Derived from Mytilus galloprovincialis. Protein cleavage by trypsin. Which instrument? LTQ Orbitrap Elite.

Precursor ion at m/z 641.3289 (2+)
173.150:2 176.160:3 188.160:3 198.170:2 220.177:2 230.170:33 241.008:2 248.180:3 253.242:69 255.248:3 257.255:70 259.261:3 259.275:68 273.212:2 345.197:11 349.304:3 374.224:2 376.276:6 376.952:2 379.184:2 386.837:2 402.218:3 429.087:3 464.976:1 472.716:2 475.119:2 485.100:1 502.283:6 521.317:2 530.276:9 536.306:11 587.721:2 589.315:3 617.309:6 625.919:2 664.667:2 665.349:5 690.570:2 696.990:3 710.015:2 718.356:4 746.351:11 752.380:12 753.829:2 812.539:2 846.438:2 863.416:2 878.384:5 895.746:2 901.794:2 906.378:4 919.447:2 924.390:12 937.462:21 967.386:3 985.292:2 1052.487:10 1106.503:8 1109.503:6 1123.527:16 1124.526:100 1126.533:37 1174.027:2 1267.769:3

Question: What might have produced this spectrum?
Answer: [+229.1629]-DGQSEC[+57.0215]K[+229.1629] - 99%

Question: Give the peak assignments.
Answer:
whole tag	230.17
y6	937.46
y4	752.38
b1	345.20
b5	746.35
y2	536.31
b3	530.28
a3	502.28
y1	376.28
b4	617.31
y3	665.35
a6	878.38
a5	718.36
b6	906.38
a4	589.32
b2	402.22
a2	374.22
y5-NH3	863.42
y6-H2O	919.45